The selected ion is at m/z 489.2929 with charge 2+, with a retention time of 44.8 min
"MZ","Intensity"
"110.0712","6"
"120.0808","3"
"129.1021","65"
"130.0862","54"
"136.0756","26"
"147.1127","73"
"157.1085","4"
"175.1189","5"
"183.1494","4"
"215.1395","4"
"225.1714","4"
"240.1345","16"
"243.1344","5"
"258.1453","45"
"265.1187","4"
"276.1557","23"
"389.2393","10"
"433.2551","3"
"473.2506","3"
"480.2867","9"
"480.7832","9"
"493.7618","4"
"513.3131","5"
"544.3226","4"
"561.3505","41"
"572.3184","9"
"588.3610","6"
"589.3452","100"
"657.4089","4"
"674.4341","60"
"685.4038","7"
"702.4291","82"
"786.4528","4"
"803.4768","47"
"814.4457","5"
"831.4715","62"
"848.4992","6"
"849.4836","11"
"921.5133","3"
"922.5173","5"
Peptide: RIYGVLEK
Reliability: 98%
Also possible: none close
Modifications: none | Theoretical neutral mass: 976.5706 Da | Mass error: +0.7 ppm | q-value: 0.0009 | Taxon: Dehalobacter restrictus | Order not fixed by the main ion series: R1-Y3, G4-V5
Fragment matches:
b5: 589.3452
b6: 702.4291
y1: 147.1127
y1-H2O: 129.1021
b7: 831.4715
a6: 674.4341
y1-NH3: 130.0862
a7: 803.4768
y2-H2O: 258.1453
a5: 561.3505
Imm-Y: 136.0756
y2: 276.1557
y3: 389.2393
parent-NH3++: 480.7832
b5-NH3: 572.3184
parent-H2O++: 480.2867
b6-NH3: 685.4038
b7-NH3: 814.4457
internal LE: 243.1344
internal LE-CO: 215.1395
b4-NH3: 473.2506
b3: 433.2551

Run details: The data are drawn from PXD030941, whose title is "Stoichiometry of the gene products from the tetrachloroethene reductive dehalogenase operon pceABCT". Organism of origin: Dehalobacter restrictus. The proteins underwent trypsin digestion. Peptides were fragmented with HCD and the spectra were recorded on Orbitrap Exploris 480.